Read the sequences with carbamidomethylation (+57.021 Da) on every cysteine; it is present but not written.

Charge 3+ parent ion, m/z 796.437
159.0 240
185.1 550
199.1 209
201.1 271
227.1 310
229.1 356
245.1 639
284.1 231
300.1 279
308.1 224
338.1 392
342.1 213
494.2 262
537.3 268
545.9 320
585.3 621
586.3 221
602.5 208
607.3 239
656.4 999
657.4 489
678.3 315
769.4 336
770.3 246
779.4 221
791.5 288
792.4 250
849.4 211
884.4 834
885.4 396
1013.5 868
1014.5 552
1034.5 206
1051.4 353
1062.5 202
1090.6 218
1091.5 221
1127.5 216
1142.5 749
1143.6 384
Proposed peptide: not identified
Precursor neutral mass: 2386.289 Da

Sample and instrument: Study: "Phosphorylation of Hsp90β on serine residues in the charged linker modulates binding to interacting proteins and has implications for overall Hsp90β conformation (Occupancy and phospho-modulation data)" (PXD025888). The sample was taken from Homo sapiens. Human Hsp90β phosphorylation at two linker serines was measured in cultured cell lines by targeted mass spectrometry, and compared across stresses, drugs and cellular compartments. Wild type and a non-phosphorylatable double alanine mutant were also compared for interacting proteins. Data acquired on Orbitrap Fusion. Fragment m/z values are accurate only to about 0.5.